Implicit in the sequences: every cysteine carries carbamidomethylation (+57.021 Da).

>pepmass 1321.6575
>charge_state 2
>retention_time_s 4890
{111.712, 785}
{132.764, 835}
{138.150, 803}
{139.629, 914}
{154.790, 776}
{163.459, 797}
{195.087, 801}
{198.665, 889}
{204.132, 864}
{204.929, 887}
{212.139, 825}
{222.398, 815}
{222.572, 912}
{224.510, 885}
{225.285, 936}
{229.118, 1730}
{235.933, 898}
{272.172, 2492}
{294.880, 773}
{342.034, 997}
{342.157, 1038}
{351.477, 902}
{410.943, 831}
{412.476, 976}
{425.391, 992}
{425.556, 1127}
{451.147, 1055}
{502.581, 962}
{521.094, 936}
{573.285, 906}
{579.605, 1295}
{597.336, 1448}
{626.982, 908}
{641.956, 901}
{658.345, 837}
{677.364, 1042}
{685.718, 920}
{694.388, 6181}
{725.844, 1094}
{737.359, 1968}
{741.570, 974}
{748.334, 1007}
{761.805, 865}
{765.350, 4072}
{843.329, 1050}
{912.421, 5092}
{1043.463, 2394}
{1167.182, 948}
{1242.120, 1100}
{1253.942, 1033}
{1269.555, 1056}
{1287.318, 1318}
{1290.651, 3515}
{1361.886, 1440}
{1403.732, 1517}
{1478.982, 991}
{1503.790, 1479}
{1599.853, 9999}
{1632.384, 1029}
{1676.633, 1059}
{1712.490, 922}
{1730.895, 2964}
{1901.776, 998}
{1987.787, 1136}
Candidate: VELNDGHFMPVLGFGTYAPPEVPR (confidence 90%)
Modified residues: none; Molecular formula: C122H180N30O34S; Calculated monoisotopic mass: 2641.2999 Da; Precursor mass error: +0.2 ppm
Marked peaks: 272.17: y2; 597.34: y5; 694.39: y6; 1290.65: y12; 1403.73: y13; 1599.85: y15; 1730.90: y16; 229.12: b2; 765.35: b7; 912.42: b8; 1043.46: b9; 677.36: y6-NH3; 737.36: a7; 195.09: int(GH); 342.16: int(GHF)

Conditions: The sample analysed here came from Homo sapiens. The sample: clinical group: histologically normal; time: adult; material: liver; extract: basic reversed-phase peptide fractionation; method: basic reversed-phase fractionation, LTQ Orbitrap Elite; fraction: 02. Enzymatic digestion was performed using trypsin. MS/MS fragmentation: HCD.